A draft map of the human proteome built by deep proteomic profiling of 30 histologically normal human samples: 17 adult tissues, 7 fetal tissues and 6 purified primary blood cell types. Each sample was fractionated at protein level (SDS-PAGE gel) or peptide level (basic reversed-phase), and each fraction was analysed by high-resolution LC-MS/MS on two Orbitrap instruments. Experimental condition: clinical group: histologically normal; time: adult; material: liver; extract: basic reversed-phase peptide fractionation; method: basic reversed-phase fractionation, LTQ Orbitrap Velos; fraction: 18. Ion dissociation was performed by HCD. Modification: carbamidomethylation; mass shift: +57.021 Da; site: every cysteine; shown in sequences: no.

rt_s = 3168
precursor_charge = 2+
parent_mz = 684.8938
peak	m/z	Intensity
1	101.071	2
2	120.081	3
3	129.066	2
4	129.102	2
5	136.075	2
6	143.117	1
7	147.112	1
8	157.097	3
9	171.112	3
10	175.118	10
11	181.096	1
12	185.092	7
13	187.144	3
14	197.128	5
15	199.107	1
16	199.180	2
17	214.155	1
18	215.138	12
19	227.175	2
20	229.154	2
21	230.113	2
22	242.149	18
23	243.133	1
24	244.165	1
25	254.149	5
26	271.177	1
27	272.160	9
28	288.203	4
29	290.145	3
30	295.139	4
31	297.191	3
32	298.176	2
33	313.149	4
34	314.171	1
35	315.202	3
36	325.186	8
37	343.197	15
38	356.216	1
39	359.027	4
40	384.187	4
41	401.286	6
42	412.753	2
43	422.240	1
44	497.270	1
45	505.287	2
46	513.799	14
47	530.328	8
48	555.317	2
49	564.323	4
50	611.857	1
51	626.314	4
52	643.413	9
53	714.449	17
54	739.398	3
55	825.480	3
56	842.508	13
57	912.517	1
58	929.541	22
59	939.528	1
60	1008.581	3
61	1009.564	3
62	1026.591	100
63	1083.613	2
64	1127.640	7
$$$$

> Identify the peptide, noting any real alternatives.
AGLTPSQALEIIR (confidence 99%)

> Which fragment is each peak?
a2+ at 101.071; b2+ at 129.066; int GL-CO at 143.117; int PS-CO at 157.097; int GL at 171.112; y1+ at 175.118; int TP-H2O at 181.096; int PS at 185.092; int LT-CO at 187.144; int LT-H2O at 197.128; int TP at 199.107; int II-CO at 199.180; a3+ at 214.155; int LT at 215.138; int II at 227.175; b3+ at 242.149; int LE at 243.133; int GLT-H2O at 254.149; y2-NH3+ at 271.177; int GLT at 272.160; y2+ at 288.203; int PSQ-H2O at 295.139; int PSQ at 313.149; int ALE at 314.171; a4+ at 315.202; b4-H2O+ at 325.186; b4+ at 343.197; int LEI at 356.216; int PSQA at 384.187; y3+ at 401.286; y7-H2O++ at 412.753; b5-H2O+ at 422.240; int PSQAL at 497.270; y9-NH3++ at 505.287; y9++ at 513.799; y4+ at 530.328; y10-H2O++ at 555.317; y10++ at 564.323; y11-H2O++ at 611.857; int PSQALE at 626.314; y5+ at 643.413; y6+ at 714.449; y7-NH3+ at 825.480; y7+ at 842.508; y8-NH3+ at 912.517; y8+ at 929.541; y9-H2O+ at 1008.581; y9-NH3+ at 1009.564; y9+ at 1026.591; y10+ at 1127.640

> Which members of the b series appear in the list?
b2, b3 and b4.

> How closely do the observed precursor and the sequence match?
Taking 684.8959 as the calculated m/z, the error equals -3.1 ppm.

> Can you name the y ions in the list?
y1, y2, y3, y4, y5, y6, y7, y8, y9 and y10.